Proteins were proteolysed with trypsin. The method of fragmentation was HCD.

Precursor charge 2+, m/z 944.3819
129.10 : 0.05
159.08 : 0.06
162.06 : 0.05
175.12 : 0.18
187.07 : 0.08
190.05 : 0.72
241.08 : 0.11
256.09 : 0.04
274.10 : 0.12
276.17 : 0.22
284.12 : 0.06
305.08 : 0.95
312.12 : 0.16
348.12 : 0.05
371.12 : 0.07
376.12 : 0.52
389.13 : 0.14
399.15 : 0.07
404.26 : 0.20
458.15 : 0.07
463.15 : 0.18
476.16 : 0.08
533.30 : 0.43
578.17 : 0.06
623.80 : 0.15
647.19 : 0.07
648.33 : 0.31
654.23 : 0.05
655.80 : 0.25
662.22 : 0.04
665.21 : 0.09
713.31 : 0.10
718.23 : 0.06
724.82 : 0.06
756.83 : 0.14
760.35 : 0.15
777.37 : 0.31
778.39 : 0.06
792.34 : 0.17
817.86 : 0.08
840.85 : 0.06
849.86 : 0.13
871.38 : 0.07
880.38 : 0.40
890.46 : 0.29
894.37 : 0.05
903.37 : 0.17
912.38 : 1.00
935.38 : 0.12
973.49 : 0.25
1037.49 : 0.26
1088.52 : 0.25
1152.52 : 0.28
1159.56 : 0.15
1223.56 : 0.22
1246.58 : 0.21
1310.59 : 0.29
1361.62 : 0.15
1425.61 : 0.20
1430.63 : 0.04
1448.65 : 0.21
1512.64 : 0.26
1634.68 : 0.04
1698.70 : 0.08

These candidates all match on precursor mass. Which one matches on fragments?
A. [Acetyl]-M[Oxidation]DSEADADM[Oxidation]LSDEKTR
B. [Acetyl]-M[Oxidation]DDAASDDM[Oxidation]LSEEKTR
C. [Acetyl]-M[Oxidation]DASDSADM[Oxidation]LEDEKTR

C
Totals of matched b and y ions: 10 for A, 9 for B and 25 for C.

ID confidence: almost certain, 99%
Ion assignments:
175.12  y1
276.17  y2
404.26  y3
533.30  y4
648.33  y5
777.37  y6
890.46  y7
1037.49  y8
1152.52  y9
1223.56  y10
1310.59  y11
655.80  y11²⁺
1425.61  y12
713.31  y12²⁺
1512.64  y13
756.83  y13²⁺
792.34  y14²⁺
1698.70  y15
849.86  y15²⁺
190.05  b1
305.08  b2
376.12  b3
463.15  b4
578.17  b5
665.21  b6
760.35  y6-NH3
973.49  y8-CH4SO
1088.52  y9-CH4SO
1159.56  y10-CH4SO
1246.58  y11-CH4SO
623.80  y11-CH4SO²⁺
1361.62  y12-CH4SO
1448.65  y13-CH4SO
724.82  y13-CH4SO²⁺
817.86  y15-CH4SO²⁺
840.85  y15-H2O²⁺
241.08  b2-CH4SO
312.12  b3-CH4SO
399.15  b4-CH4SO
647.19  b6-H2O
718.23  b7-H2O
162.06  a1
348.12  a3
912.38  precursor-CH4SO²⁺
935.38  precursor-H2O²⁺
159.08  internal AS
187.07  internal DA
256.09  internal DAS-H2O
274.10  internal DAS
389.13  internal DASD